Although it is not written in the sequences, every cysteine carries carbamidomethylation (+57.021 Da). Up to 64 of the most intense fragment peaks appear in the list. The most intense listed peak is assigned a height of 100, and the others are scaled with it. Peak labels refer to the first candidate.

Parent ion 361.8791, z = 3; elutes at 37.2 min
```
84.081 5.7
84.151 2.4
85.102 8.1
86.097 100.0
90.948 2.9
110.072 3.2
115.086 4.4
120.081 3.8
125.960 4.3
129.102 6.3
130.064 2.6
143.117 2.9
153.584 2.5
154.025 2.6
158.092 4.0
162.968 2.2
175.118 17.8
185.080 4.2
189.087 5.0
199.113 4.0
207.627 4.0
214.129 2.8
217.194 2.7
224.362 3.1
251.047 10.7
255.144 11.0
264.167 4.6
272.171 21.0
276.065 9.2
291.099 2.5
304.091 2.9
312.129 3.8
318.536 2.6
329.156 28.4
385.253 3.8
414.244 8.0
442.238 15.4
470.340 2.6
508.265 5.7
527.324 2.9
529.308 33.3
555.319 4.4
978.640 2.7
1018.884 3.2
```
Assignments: 86.097 [L/I immonium] | 158.092 [y1-NH3+] | 175.118 [y1+] | 214.129 [b2+] | 255.144 [y2-NH3+] | 272.171 [y2+] | 312.129 [b3-NH3+] | 329.156 [b3+] | 385.253 [y3+] | 414.244 [a4+] | 442.238 [b4+] | 527.324 [a5+] | 529.308 [y5+] | 555.319 [b5+]
Hits:
1. GRDLISGIPR (99%)
Modifications: none | Chemical formula: C46H82N16O14 | Calculated monoisotopic mass: 1082.6196 Da | Error: -3.8 ppm | From protein: Cell shape-determining protein MreB (mreB, A0A0K2G8L5) | Residues: 235-244 | Species: Nitrospira moscoviensis | Observed mass: 1082.615 Da | Residues the ladder does not order: G1-R2, S6-G7

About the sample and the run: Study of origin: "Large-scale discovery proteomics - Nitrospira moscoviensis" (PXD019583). The material is from Nitrospira moscoviensis. Sample details: run type: fraction series; strain: M-1; genome: NZ_CP011801.1; material: cells; medium: NOB mineral salts medium with nitrite; setting: membrane bioreactor, steady state; extract: soluble protein fraction, high pH reversed-phase fractionated; fraction: high pH fraction 5. The protein sample was treated with trypsin for digestion. The instrument in this experiment was Q Exactive.